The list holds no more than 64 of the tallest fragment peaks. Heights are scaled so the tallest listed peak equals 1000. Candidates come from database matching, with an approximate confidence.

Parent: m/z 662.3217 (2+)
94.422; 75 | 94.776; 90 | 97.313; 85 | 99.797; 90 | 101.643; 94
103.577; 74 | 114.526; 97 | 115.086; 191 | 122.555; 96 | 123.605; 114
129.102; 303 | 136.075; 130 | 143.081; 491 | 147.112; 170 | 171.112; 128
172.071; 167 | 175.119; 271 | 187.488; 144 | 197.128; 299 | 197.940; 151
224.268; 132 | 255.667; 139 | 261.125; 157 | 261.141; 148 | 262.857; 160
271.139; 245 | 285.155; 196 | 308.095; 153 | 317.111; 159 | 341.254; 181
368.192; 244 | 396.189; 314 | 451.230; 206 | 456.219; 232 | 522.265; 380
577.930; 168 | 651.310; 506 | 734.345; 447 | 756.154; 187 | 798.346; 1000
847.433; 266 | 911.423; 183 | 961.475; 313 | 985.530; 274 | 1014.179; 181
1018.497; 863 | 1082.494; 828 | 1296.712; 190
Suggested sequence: AAVGNIM(ox)EAFER
ID confidence: 99%
Formula: C56H90N16O19S | Theoretical neutral mass: 1322.6289 Da | Mass error: -0.0 ppm | Intensity explained: 59% | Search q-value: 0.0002 | Neutral mass: 1322.629 Da | Residues whose order the peaks leave open: G4-N5, F10-E11
Peaks accounted for:
94.422; 75 (n/a) | 94.776; 90 (n/a) | 97.313; 85 (n/a) | 99.797; 90 (n/a) | 101.643; 94 (n/a)
103.577; 74 (n/a) | 114.526; 97 (n/a) | 115.086; 191 (a2) | 122.555; 96 (n/a) | 123.605; 114 (n/a)
129.102; 303 (n/a) | 136.075; 130 (n/a) | 143.081; 491 (b2) | 147.112; 170 (n/a) | 171.112; 128 (n/a)
172.071; 167 (n/a) | 175.119; 271 (y1) | 187.488; 144 (n/a) | 197.128; 299 (n/a) | 197.940; 151 (n/a)
224.268; 132 (n/a) | 255.667; 139 (n/a) | 261.125; 157 (n/a) | 261.141; 148 (n/a) | 262.857; 160 (n/a)
271.139; 245 (internal-VGN) | 285.155; 196 (internal-GNI) | 308.095; 153 (n/a) | 317.111; 159 (n/a) | 341.254; 181 (n/a)
368.192; 244 (n/a) | 396.189; 314 (b5-NH3) | 451.230; 206 (y3) | 456.219; 232 (y7²⁺) | 522.265; 380 (y4)
577.930; 168 (n/a) | 651.310; 506 (y5) | 734.345; 447 (y6-CH4SO) | 756.154; 187 (n/a) | 798.346; 1000 (y6)
847.433; 266 (y7-CH4SO) | 911.423; 183 (y7) | 961.475; 313 (y8-CH4SO) | 985.530; 274 (n/a) | 1014.179; 181 (n/a)
1018.497; 863 (y9-CH4SO) | 1082.494; 828 (y9) | 1296.712; 190 (n/a)

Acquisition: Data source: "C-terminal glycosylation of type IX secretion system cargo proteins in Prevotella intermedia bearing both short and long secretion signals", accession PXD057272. The sample is from Prevotella intermedia ATCC 25611 = DSM 20706. Experimental condition: strain: ATCC 25611; medium: brain-heart infusion and tryptic soy broth with hemin, vitamin K and cysteine; time: 24 h growth. The digesting enzyme was trypsin. The instrument used was Orbitrap Fusion Lumos.